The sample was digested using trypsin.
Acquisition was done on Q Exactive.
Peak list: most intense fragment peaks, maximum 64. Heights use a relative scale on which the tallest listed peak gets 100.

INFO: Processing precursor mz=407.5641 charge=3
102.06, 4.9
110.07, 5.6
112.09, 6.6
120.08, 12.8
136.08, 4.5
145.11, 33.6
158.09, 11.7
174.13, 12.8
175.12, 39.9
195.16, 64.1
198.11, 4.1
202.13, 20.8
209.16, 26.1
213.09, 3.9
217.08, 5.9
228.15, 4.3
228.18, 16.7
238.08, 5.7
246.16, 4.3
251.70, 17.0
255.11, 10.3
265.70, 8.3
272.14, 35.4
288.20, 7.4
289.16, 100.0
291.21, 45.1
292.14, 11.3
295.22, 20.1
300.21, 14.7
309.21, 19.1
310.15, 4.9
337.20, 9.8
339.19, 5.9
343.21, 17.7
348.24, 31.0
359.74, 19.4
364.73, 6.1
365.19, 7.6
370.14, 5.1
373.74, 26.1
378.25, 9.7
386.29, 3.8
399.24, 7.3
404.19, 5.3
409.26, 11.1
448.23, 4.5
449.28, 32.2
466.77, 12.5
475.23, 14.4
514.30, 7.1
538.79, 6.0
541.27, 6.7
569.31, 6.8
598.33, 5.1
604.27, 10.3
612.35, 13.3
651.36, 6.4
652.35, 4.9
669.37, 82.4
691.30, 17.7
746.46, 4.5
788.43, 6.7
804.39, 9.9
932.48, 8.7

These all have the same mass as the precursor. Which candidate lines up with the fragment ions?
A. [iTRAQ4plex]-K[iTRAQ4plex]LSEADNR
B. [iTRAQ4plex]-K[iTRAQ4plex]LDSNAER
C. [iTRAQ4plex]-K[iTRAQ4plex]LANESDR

The answer is A.

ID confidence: confident
Annotation: 102.06 immonium E; 112.09 immonium R-NH3; 145.11 whole tag; 158.09 y(1)-NH3+; 175.12 y(1)+; 209.16 b(1)++; 265.70 b(2)++; 272.14 y(2)-NH3+; 289.16 y(2)+; 300.21 b(3)-H2O++; 309.21 b(3)++; 364.73 b(4)-H2O++; 373.74 b(4)++; 404.19 y(3)+; 409.26 b(5)++; 466.77 b(6)++; 475.23 y(4)+; 604.27 y(5)+; 691.30 y(6)+; 746.46 b(4)+; 804.39 y(7)+